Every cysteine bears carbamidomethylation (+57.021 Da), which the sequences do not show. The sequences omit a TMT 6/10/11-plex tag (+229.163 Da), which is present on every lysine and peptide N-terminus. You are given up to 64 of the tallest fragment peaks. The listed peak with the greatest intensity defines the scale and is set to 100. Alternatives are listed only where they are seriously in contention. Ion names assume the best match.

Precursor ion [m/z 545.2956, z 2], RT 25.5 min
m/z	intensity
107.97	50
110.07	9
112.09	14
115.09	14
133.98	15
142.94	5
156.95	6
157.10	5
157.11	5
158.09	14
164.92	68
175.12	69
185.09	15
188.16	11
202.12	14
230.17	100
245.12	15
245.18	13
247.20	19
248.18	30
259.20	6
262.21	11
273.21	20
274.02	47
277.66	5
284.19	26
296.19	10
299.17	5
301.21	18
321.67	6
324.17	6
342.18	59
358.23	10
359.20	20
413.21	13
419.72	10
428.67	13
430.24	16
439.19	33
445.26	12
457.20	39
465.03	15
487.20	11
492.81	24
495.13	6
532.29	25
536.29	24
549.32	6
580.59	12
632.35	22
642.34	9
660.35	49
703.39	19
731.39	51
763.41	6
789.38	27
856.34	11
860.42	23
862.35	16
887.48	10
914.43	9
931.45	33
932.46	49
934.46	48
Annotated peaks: 175.12 y1 +R, 359.20 y3 +PS, 430.24 y4 +A, 789.38 y8, 301.21 b1 +A, 358.23 b2 +G, 445.26 b3 +S, 532.29 b4 +S, 660.35 b5 +Q, 731.39 b6 +A, 157.11 y1-H2O, 158.09 y1-NH3, 245.12 y2-NH3, 342.18 y3-NH3, 413.21 y4-NH3, 642.34 b5-H2O, 273.21 a1, 632.35 a5, 703.39 a6, 536.29 parent-H2O++, 112.09 immonium R-NH3, 230.17 intact tag
Peptide matches:
1) AGSSQAPSR (0.99)
Modified residues: only the fixed ones
Formula: C41[13C]4H77N14[15N]O16
Calculated monoisotopic mass: 1088.5777 Da
Mass error: -1.0 ppm
Matched intensity: 44%
Backbone bonds with an ion: 7 of 8
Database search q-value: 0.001
Protein: Cytoskeleton-associated protein 2 (Ckap2, Q3V1H1)
Residues: 299-307
Taxon: Mus musculus
Neutral mass: 1088.577 Da
Stretches of unproven order: P7-S8

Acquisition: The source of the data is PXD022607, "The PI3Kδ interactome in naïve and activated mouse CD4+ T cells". Origin (species): Mus musculus. Sample conditions: material: CD4+ T cell blasts; extract: streptavidin affinity purification; mixed: p110δ-AviTag vs control pull-down, unstimulated vs TCR-stimulated. Proteolysis was carried out with trypsin. For these measurements the instrument was Q Exactive Plus and fragmentation was done by HCD.